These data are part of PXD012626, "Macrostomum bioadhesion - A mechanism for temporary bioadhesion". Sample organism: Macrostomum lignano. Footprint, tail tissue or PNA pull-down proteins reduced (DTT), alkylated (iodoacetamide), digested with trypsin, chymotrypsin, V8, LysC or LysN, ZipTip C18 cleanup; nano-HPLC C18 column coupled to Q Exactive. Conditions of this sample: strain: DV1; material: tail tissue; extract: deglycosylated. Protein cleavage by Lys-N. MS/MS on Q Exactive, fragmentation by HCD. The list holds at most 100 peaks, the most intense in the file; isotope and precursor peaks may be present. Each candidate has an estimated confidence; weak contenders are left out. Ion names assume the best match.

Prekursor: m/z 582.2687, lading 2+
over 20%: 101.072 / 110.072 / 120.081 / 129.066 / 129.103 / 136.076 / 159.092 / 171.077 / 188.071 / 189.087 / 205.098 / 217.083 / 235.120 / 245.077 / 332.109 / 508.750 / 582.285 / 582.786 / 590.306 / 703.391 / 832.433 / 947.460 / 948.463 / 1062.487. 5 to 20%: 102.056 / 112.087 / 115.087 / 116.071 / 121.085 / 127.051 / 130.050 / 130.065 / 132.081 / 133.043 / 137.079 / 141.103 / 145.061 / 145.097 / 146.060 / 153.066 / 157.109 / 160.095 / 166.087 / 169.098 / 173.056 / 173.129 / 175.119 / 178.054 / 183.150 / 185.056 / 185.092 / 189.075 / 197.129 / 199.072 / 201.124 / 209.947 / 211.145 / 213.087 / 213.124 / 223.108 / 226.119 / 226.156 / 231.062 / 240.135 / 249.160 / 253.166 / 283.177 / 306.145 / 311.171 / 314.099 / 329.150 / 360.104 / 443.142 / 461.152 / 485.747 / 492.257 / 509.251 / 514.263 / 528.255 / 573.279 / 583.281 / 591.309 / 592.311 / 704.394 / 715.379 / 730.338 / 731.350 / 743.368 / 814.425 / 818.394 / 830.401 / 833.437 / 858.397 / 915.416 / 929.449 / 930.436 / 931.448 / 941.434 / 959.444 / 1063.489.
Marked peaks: 101.072 = immonium Q, 102.056 = immonium E, 112.087 = immonium R-NH3, 159.092 = immonium W, 160.095 = immonium W isotope, 189.087 = a2, 199.072 = b2-H2O, 205.098 = y1, 217.083 = b2, 306.145 = y2, 314.099 = b3-H2O, 332.109 = b3, 360.104 = int DDE, 443.142 = b4-H2O, 461.152 = b4, 514.263 = int DEIR, 573.279 = y4-NH3, 590.306 = y4, 591.309 = y4 isotope, 592.311 = y4 2nd isotope, 703.391 = y5, 704.394 = y5 isotope, 730.338 = b6, 814.425 = y6-H2O, 830.401 = a7, 832.433 = y6, 833.437 = y6 isotope, 858.397 = b7, 929.449 = y7-H2O, 930.436 = y7-NH3, 931.448 = a8, 941.434 = b8-H2O, 947.460 = y7, 948.463 = y7 isotope, 959.444 = b8, 1062.487 = y8, 1063.489 = y8 isotope
Ranking:
* TDDEIRQTW	99%
Modifications: none
Precursor error: -2.2 ppm
Explained intensity: 42%
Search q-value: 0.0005
Precursor neutral mass: 1162.523 Da
Residues the ladder does not order: none